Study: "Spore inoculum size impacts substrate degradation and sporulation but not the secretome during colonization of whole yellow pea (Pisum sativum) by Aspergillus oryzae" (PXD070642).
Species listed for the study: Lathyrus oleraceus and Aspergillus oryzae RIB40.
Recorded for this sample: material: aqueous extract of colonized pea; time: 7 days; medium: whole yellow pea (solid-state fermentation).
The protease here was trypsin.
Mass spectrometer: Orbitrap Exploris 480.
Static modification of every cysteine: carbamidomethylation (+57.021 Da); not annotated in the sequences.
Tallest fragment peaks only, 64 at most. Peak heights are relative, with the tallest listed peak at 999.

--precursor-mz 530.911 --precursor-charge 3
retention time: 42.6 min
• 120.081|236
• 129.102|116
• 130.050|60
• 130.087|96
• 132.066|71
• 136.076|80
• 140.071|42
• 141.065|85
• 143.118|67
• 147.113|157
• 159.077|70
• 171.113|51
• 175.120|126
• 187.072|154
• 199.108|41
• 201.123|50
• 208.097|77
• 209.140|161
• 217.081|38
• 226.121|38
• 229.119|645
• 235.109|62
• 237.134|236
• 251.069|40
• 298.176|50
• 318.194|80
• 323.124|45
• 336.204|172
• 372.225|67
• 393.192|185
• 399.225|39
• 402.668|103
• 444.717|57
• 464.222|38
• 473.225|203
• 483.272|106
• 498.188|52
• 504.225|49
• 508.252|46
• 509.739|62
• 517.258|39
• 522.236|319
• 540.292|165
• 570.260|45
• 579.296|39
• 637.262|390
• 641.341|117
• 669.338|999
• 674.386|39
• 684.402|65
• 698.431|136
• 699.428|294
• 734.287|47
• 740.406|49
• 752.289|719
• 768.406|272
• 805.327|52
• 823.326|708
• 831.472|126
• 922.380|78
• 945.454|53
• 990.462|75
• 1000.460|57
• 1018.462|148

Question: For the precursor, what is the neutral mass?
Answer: Subtract 1.00728 from the m/z and multiply the result by 3: 1589.711 Da.

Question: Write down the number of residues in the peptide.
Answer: Peptide length = 14 residues.

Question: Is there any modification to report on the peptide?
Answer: Nope.

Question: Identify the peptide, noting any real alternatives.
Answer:
- HVVFGEVADDESMR	0.99

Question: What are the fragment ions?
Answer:
imm F: 120.081
internal VA-CO: 143.118
internal GE-CO: 159.077
internal VA: 171.113
y1: 175.120
internal GE: 187.072
internal EV-CO: 201.123
a2: 209.140
internal ES: 217.081
internal EV: 229.119
b2: 237.134
b3-H2O: 318.194
b3: 336.204
y3: 393.192
b4: 483.272
y4-H2O: 504.225
y4: 522.236
b5: 540.292
y5: 637.262
a6: 641.341
b6: 669.338
y6-H2O: 734.287
a7: 740.406
y6: 752.289
b7: 768.406
y7: 823.326

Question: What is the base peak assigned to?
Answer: m/z: 669.338 | Ion: b6 | Description: the first 6 residues (HVVFGE), charge 1+

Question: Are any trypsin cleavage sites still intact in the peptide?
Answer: It has none.

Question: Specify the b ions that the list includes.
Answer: b2, b3, b4, b5, b6 and b7.

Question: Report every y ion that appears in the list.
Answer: y1, y3, y4, y5, y6 and y7.